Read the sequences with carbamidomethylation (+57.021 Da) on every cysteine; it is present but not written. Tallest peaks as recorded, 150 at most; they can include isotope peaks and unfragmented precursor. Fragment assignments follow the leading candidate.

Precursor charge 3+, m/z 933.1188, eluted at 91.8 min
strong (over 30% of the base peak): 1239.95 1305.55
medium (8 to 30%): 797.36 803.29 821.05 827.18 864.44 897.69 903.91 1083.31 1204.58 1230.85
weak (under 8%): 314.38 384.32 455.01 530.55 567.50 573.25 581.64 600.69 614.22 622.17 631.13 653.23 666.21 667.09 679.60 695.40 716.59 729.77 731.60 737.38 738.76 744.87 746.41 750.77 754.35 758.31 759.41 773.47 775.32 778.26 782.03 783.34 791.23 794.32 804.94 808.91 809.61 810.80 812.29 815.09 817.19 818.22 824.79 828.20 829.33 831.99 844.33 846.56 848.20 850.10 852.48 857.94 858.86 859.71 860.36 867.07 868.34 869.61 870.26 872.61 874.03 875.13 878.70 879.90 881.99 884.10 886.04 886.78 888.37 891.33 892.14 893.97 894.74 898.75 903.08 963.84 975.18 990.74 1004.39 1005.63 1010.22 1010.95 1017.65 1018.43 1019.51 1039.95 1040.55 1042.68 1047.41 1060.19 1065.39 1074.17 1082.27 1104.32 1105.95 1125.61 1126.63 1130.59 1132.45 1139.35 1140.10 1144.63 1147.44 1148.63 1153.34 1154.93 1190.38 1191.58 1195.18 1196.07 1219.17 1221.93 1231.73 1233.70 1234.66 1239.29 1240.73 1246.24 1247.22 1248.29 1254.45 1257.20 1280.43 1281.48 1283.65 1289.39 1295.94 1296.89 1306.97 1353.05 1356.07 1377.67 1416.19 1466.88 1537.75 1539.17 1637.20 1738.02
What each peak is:
mz,ion
1537.75,y16
773.47,b7
860.36,b8 +S
782.03,b16²⁺
867.07,b18²⁺ +GL
975.18,b20²⁺ +TD
1083.31,b22²⁺ +SE
803.29,b24³⁺ +IE
1239.95,b25²⁺ +A
827.18,b25³⁺
1305.55,b26²⁺ +M
903.91,b27³⁺ +V
1230.85,b25-H2O²⁺
864.44,b26-H2O³⁺
897.69,b27-H2O³⁺
797.36,b24-H2O³⁺ or b24-NH3³⁺
821.05,b25-H2O³⁺ or b25-NH3³⁺
Matches:
- DKATNKDSSITVAGSSGLTDSEIEAMVA	99%
Modified residues: none | Calculated monoisotopic mass: 2796.3335 Da | Error: +0.4 ppm | Cleavages seen: 11 of 27 | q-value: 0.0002 | From protein: Iron-sulfur cluster biogenesis chaperone, mitochondrial (ssc1, P22774) | Protein positions: 533-560

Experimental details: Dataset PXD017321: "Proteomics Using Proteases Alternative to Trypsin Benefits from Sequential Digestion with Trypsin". The sample was taken from Schizosaccharomyces pombe OY26. Sample details: strain: oy26; material: whole cell lysate; extract: in-gel digest with AspN. The enzyme used for digestion was Asp-N. The fragmentation method was CID, and the measurements were made on LTQ Orbitrap Elite. The fragment scans are low resolution (about ±0.5 m/z).